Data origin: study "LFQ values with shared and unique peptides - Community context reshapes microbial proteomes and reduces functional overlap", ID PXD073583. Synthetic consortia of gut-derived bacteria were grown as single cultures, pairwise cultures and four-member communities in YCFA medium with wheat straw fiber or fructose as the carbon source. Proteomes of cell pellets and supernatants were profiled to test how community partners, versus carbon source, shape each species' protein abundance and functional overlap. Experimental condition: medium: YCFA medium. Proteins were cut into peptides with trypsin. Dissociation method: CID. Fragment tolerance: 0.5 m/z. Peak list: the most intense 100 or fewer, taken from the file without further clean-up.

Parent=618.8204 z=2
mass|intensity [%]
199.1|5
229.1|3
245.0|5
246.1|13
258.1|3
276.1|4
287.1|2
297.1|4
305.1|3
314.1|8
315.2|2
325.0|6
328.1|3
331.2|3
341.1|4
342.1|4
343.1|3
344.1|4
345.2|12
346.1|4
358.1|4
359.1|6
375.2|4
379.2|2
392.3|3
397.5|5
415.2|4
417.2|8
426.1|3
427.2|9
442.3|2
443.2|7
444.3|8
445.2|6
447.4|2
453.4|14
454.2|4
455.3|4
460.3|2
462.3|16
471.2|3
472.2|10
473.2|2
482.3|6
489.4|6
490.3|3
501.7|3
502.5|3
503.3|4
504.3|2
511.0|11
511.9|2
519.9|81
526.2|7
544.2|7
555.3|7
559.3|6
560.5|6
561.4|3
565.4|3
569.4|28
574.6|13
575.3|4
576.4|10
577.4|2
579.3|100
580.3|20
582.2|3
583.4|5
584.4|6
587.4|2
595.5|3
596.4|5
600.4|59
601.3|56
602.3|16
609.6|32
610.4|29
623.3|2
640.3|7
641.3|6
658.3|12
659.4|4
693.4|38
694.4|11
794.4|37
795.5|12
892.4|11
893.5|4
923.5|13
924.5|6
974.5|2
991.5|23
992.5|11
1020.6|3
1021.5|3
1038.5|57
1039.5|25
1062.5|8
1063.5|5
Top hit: VVDETNPHVAR, probability 99%
Modified residues: none | Chemical formula: C52H85N17O18 | Monoisotopic mass: 1235.6258 Da | Precursor mass error: +0.3 ppm | Intensity explained: 61% | Cleavages seen: 10 of 10 | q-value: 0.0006 | Source protein: Radical SAM superfamily enzyme, MoaA/NifB/PqqE/SkfB family (SAMN02745229_00453, A0A1M5T0C9) | Protein's organism: Butyrivibrio fibrisolvens | Order taken from the database: none
Identified fragments: b2 = 199.1 | y2 = 246.1 | b3 = 314.1 | y3 = 345.2 | a4 = 415.2 | b4 = 443.2 | y8-H2O²⁺ = 453.4 | y8²⁺ = 462.3 | y4 = 482.3 | y9-H2O²⁺ = 511.0 | y9²⁺ = 519.9 | b5-H2O = 526.2 | b5 = 544.2 | y10²⁺ = 569.4 | y5 = 579.3 | y5 M+1 = 580.3 | prec-H2O²⁺ = 609.6 | b6-H2O = 640.3 | b6 = 658.3 | b6 M+1 = 659.4 | y6 = 693.4 | y6 M+1 = 694.4 | y7 = 794.4 | y7 M+1 = 795.5 | b8 = 892.4 | b8 M+1 = 893.5 | y8 = 923.5 | y8 M+1 = 924.5 | b9-NH3 = 974.5 | b9 = 991.5 | b9 M+1 = 992.5 | y9-H2O = 1020.6 | y9-NH3 = 1021.5 | y9 = 1038.5 | y9 M+1 = 1039.5 | b10 = 1062.5 | b10 M+1 = 1063.5